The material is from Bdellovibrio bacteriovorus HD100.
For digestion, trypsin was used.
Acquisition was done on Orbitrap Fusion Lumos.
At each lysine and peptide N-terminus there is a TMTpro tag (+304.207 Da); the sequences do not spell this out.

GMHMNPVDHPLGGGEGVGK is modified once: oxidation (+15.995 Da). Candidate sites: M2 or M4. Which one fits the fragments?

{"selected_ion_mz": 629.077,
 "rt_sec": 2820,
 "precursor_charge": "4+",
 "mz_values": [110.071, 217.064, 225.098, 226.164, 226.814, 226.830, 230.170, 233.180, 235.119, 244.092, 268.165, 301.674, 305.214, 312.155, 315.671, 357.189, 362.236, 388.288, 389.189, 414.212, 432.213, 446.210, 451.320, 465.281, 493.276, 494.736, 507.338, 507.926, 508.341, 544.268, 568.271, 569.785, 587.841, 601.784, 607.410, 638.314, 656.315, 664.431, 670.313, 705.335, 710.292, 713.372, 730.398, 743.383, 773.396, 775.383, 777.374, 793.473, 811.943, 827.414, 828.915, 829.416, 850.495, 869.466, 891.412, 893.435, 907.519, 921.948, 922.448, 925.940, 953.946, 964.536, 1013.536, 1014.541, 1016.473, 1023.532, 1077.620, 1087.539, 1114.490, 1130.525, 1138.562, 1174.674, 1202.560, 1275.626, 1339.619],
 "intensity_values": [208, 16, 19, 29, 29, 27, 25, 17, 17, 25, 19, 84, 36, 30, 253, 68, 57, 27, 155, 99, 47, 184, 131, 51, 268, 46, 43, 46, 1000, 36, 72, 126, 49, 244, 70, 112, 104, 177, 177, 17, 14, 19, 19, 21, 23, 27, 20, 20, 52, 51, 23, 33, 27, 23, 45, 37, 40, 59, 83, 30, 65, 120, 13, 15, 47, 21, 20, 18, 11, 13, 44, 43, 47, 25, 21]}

For b3++ at 315.671 and b2 at 493.276, M4 gives a match and placement on M2 gives none. Modification site M4, peptide GMHM(ox)NPVDHPLGGGEGVGK.

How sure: 99%
Assignments: 110.071 imm. H; 226.164 y1++; 235.119 internal HP; 244.092 internal GGE; 268.165 internal PLG; 305.214 whole tag; 312.155 internal PVD; 315.671 b3++; 362.236 b1; 389.189 b4++; 446.210 b5++; 451.320 y1; 465.281 a2; 493.276 b2; 494.736 b6++; 508.341 y2; 544.268 b7++; 587.841 y10++; 601.784 b8++; 607.410 y3; 664.431 y4; 670.313 b9++; 713.372 b4-CH4SO; 775.383 b11++; 777.374 b4; 793.473 y5; 811.943 y14++; 827.414 b5-CH4SO; 850.495 y6; 891.412 b5; 907.519 y7; 953.946 b16++; 964.536 y8; 1023.532 b7-CH4SO; 1077.620 y9; 1087.539 b7; 1138.562 b8-CH4SO; 1174.674 y10; 1202.560 b8; 1275.626 b9-CH4SO; 1339.619 b9